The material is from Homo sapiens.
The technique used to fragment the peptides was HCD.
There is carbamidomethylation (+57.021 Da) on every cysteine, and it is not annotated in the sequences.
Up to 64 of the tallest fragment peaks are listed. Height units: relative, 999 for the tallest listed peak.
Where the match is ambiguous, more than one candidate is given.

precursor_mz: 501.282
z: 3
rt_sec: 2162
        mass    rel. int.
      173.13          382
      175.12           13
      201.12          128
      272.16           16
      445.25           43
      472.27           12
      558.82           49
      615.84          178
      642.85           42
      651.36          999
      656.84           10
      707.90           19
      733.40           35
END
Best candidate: SLANNIRPANLYR
Posterior probability: 0.99
Not ruled out: -
PTMs: none | Source protein: V(D)J recombination-activating protein 2 (RAG2, P55895) | Residues: 223-235 | Taxon: Homo sapiens | Measured neutral mass: 1500.824 Da | Order not shown by the fragments: N5-I6, P8-Y12
Fragment ions: 173.13 = a2+, 175.12 = y1+, 201.12 = b2+, 272.16 = b3+, 445.25 = y7++, 472.27 = y12+++, 558.82 = y9++, 615.84 = y10++, 642.85 = y11-NH3++, 651.36 = y11++, 707.90 = y12++, 733.40 = y6+